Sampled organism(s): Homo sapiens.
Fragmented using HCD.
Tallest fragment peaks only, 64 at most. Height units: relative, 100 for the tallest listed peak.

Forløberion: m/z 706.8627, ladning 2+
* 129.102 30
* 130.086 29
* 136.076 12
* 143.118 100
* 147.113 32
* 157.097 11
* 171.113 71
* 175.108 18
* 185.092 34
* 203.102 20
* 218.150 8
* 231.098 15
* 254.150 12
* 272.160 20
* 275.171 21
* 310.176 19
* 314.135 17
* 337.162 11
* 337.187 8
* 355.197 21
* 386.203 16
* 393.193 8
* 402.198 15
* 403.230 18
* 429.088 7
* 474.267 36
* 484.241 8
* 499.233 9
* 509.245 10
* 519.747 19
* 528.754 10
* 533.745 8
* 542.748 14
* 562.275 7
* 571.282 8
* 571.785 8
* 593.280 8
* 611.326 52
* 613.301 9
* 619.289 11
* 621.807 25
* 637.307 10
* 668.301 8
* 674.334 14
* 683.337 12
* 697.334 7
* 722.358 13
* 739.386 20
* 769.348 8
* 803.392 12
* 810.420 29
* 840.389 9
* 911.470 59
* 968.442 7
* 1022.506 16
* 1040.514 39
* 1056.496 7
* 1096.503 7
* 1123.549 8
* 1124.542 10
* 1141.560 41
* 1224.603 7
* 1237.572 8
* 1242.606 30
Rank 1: AVTTETAQHAQGAK
Chance of being right: 99%
Error: +3.7 ppm
Matched intensity: 76%
Bonds covered: 12 of 13
Protein: Ferrochelatase, mitochondrial (FECH, P22830)
Protein positions: 44-57
Species: Homo sapiens
Precursor neutral mass: 1411.711 Da
Order taken from the database: A1-V2
Marked peaks: a(2)+ (143.12), b(2)+ (171.11), y(9)+ (911.47), y(6)+ (611.33), y(11)+ (1141.56), y(10)+ (1040.51), y(5)+ (474.27), TT-H2O internal (185.09), y(1)+ (147.11), y(1)-H2O+ (129.10), y(12)+ (1242.61), y(1)-NH3+ (130.09), y(8)+ (810.42), y(12)++ (621.81), y(3)+ (275.17), b(4)-H2O+ (355.20), TT internal (203.10), y(7)+ (739.39), b(3)+ (272.16), y(4)+ (403.23), TT-CO internal (175.11), y(4)-NH3+ (386.20), y(10)-H2O+ (1022.51), TE internal (231.10), b(7)+ (674.33), y(7)-NH3+ (722.36), b(3)-H2O+ (254.15), AQH internal (337.16), y(11)-NH3+ (1124.54), y(2)+ (218.15), y(11)++ isotope (571.79), b(5)-H2O+ (484.24), y(11)-H2O+ (1123.55), y(11)++ (571.28), y(11)-H2O++ (562.28), y(12)-H2O+ (1224.60)